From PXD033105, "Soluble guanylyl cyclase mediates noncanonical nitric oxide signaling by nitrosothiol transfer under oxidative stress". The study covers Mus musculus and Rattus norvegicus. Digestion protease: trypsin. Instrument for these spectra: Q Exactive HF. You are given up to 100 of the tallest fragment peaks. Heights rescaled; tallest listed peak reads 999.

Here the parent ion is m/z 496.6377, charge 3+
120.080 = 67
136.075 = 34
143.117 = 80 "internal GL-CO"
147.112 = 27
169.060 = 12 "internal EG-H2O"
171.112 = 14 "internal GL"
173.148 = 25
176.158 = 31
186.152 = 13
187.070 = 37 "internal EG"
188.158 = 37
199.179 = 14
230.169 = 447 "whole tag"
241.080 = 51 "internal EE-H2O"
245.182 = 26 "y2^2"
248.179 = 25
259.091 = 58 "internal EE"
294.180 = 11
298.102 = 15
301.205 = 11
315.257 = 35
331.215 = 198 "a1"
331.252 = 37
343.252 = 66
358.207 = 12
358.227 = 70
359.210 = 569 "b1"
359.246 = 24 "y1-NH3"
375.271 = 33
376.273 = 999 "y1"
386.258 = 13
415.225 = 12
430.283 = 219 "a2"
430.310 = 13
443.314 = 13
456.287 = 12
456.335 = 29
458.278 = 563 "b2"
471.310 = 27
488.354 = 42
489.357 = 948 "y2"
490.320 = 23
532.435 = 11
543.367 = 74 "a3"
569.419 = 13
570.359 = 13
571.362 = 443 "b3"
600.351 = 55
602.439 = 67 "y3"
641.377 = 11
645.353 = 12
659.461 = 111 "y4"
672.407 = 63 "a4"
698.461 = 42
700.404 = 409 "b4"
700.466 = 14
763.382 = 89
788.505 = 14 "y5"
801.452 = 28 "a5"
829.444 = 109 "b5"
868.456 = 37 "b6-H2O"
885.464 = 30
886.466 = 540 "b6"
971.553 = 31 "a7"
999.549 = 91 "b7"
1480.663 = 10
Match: (tmt)-EVLEEGLLK(tmt)
ID confidence: 0.99
Alternatives: none in contention
Modifications: a TMT 6/10/11-plex tag on the N-terminus and a TMT 6/10/11-plex tag on K9
Formula: C62[13C]8H120N12[15N]2O20
Mass error: -6.7 ppm
Bonds covered: 8 of 8
Protein match: Myb-binding protein 1A (Mybbp1a, O35821)